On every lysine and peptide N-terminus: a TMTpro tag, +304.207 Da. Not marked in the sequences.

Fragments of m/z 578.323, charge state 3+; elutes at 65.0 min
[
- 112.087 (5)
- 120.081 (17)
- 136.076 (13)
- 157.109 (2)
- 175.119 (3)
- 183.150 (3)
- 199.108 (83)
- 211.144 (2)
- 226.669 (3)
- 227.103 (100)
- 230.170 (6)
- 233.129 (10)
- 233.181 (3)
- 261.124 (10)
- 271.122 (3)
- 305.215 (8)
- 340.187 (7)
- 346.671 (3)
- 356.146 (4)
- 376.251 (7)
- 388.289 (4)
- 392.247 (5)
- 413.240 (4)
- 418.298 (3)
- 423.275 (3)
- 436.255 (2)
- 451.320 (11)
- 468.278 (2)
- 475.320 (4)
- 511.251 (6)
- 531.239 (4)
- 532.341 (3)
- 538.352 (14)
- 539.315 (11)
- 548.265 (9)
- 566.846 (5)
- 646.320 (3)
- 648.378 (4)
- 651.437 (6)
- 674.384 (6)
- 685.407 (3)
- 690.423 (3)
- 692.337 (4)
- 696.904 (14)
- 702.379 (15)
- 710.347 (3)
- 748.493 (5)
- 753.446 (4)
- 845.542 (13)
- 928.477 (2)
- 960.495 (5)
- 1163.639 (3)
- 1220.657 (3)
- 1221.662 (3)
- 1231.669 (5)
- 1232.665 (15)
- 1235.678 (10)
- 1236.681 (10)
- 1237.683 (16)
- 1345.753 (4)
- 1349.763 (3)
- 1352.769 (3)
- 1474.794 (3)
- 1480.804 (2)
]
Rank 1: AC[+31.9898]QALGAMLSK, low, 40%
Precursor neutral mass: 1731.947 Da
Fragment ions: y1 (451.32) | y2 (538.35) | y3 (651.44) | b1 (376.25) | b2 (511.25) | b4 (710.35) | y8-NH3++ (539.32) | b4-H2O (692.34) | whole tag (305.22)

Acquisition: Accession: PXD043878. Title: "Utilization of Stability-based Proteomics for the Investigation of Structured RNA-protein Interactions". organism=Homo sapiens. Recorded for this sample: strain: LNCaP; material: nuclear lysate. The digest was prepared with trypsin. Instrument: Orbitrap Exploris 480, HCD.